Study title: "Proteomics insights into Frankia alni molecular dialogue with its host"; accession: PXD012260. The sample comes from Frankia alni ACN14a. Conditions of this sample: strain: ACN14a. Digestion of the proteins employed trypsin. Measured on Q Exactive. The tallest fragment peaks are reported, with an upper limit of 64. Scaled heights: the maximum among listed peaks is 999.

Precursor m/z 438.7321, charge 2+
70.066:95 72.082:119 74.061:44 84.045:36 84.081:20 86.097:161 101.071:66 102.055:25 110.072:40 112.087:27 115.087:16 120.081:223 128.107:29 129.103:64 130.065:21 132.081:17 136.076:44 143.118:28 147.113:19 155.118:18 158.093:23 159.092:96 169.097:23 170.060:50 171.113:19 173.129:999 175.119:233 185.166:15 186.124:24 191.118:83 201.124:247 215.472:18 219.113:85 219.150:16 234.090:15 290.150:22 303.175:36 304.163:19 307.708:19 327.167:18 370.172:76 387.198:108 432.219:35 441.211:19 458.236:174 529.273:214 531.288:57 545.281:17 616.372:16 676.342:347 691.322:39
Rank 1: TVFAAPDR
Reliability: 99%
Modifications: none
Chemical formula: C39H61N11O12
Calculated mass: 875.4501 Da
Error: -0.5 ppm
Backbone bonds with an ion: 6 of 7
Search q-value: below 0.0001
Protein: Uncharacterized protein (FRAAL2323, Q0RNB7)
Species: Frankia alni
Precursor neutral mass: 875.450 Da
Residues whose order the peaks leave open: T1-V2
Fragment matches:
173.13,a2
676.34,y6
201.12,b2
175.12,y1
120.08,imm F
529.27,y5
458.24,y4
72.08,imm V
387.20,y3
70.07,imm P
219.11,int(FA)
191.12,int(FA-28)
370.17,y3-17
74.06,a1
112.09,imm R-17
169.10,int(AP)
158.09,y1-17
290.15,y2
441.21,y4-17